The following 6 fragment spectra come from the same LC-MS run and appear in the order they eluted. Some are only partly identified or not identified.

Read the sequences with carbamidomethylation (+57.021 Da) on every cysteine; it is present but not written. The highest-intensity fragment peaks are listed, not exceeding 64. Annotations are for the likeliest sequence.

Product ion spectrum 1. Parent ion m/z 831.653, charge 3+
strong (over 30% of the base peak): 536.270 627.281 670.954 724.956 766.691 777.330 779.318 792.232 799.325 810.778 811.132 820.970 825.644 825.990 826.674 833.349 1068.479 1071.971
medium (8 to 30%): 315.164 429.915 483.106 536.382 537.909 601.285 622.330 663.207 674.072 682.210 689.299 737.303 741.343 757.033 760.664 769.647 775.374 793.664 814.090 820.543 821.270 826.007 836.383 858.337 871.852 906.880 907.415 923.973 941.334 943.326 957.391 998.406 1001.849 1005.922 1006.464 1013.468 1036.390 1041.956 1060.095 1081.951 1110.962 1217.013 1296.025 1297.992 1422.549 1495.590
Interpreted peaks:
- y11++, 627.281
- y16++, 906.880
- y17++ +T, 957.391
- y18++ +P, 1005.922
- b4+, 483.106
- b6-H2O+, 663.207
- b8-H3PO4+, 821.270
- precursor-H2O+++, 825.644
- precursor-NH3+++, 825.990
Peptide: EGES[Phospho]PTAS[Phospho]PHSSATDDLHHSDR
Reliability: weak
Other candidates: nothing close
Observed mass: 2491.937 Da

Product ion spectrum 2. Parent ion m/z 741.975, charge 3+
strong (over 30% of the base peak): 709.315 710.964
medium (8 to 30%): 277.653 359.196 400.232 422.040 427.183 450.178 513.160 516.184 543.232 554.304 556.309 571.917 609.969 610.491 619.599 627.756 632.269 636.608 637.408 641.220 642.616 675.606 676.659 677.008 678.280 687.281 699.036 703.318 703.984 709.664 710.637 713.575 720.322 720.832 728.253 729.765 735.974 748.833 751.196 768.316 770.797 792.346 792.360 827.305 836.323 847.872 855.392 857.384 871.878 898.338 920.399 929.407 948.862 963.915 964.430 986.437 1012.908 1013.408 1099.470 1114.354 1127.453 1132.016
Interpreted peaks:
- y13++, 720.322
- y14++ +G, 748.833
- y15++ +S, 792.346
- y18+++ +SGE, 619.599
- b6+, 641.220
- b7+ +S, 728.253
- y16-H2O++, 847.872
- y18-NH3++, 920.399
- y19-NH3++, 963.915
- b6-H3PO4+, 543.232
- b8-H3PO4+, 687.281
- precursor-H3PO4+++, 709.315
- precursor-H2O+++, 735.974
Peptide: S[Phospho]LSSGESGPGS[Phospho]PTHSHSLSPR
Reliability: very weak
Other candidates: S[Phospho]LSSGESGPGSPTHS[Phospho]HSLSPR - very weak; S[Phospho]LSSGESGPGSPTHSHS[Phospho]LSPR - very weak; SLSS[Phospho]GESGPGSPTHS[Phospho]HSLSPR - very weak
The site of the modification is ambiguous.
Observed mass: 2222.903 Da

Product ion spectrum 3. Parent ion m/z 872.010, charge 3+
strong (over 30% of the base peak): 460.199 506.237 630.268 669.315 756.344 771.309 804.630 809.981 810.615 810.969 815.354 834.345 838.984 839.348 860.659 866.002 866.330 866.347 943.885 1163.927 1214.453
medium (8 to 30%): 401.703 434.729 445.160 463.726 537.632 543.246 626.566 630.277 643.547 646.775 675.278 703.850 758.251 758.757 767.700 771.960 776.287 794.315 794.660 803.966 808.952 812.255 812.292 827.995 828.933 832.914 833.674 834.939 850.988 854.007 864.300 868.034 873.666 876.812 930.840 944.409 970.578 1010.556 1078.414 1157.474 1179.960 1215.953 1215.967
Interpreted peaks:
- y5+, 669.315
- y6+ +S, 756.344
- y9++ +SPA, 506.237
- y15++, 815.354
- y17++ +PC, 943.885
- y21++, 1163.927
- y21+++, 776.287
- y22++ +T, 1214.453
- y23+++ +S, 838.984
- b5+, 460.199
- b6-H2O+, 543.246
- b7-H3PO4+, 630.277
- precursor-H3PO4+++, 839.348
- precursor-H2O+++, 866.002
- precursor-NH3+++, 866.330
Peptide: VSTGDTS[Phospho]PCGTEEDSSPASPMHER
Reliability: moderate
Other candidates: VSTGDT[Phospho]SPCGTEEDSSPASPMHER - very weak
The site of the modification is ambiguous.
Protein: Uncharacterized protein KIAA0930 (KIAA0930, Q6ICG6) | Position in protein: 261-284 | Organism: Homo sapiens | Observed mass: 2613.008 Da

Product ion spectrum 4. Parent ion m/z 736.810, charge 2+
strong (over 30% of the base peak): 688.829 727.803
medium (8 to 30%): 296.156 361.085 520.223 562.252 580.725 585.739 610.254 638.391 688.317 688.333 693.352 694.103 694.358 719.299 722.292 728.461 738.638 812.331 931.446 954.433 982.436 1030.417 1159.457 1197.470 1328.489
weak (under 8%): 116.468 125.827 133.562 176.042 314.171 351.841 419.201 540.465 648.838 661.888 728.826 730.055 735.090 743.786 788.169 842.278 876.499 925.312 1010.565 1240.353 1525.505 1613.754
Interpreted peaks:
- y7+, 1030.417
- y8+ +E, 1159.457
- b3+ +EAL, 314.171
- b6+ +EHL, 693.352
- b8+ +CT, 954.433
- b9+ +Y[Phospho], 1197.470
- b3-H2O+, 296.156
- b5-H2O+, 562.252
- precursor-H2O++, 727.803
Peptide: EALEHLCTY[Phospho]EK
Reliability: very strong
Other candidates: nothing close
Protein: N-alpha-acetyltransferase 15, NatA auxiliary subunit (NAA15, Q9BXJ9) | Position in protein: 208-218 | Organism: Homo sapiens | Observed mass: 1471.605 Da | Stretches of unproven order: E1-L3, H5-L6, C7-T8, E10-K11

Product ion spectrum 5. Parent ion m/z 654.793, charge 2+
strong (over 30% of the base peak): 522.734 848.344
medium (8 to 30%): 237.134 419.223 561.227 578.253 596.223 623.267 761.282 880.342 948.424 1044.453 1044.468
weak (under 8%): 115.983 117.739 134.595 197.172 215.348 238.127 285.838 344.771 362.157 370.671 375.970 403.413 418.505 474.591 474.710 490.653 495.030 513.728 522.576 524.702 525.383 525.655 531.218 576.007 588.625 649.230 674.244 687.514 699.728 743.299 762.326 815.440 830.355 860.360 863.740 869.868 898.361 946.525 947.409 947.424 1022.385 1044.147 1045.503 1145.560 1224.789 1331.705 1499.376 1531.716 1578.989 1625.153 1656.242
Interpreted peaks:
- y6+, 848.344
- y7+ +V, 947.409
- y8+ +P, 1044.468
- y8++, 522.734
- y5-H2O+, 743.299
- y8-H2O++, 513.728
Peptide: YTPVSIY[Phospho]EEK
Reliability: weak
Other candidates: nothing close
Observed mass: 1307.571 Da

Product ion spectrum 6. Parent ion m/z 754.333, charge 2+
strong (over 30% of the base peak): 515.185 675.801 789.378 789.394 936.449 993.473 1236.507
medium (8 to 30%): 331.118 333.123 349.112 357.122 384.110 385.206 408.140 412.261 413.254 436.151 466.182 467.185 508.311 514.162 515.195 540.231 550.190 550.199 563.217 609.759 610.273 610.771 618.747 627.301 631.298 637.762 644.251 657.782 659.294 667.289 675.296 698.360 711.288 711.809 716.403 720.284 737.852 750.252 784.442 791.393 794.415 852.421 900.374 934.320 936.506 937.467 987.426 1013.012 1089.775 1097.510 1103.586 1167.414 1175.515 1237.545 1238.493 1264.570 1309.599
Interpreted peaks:
- y7+, 789.378
- y8+ +F, 936.449
- y9+ +G, 993.473
- y10+ +Y[Phospho], 1236.507
- y10++, 618.747
- y11++ +I, 675.296
- b4+, 515.185
- y10-H2O++, 609.759
Peptide: SAIY[Phospho]GFGDQSNLR
Reliability: strong
Other candidates: nothing close
Protein: Saccharopine dehydrogenase-like oxidoreductase (SCCPDH, Q8NBX0) | Position in protein: 199-211 | Organism: Homo sapiens | Observed mass: 1506.651 Da | Stretches of unproven order: S1-A2, G7-R13

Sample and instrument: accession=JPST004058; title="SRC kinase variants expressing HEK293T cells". Species sampled: Homo sapiens. Sample conditions: strain: HEK293T; material: cell lysate; extract: TiO2 phosphopeptide enrichment. The peptides come from proteins digested with trypsin.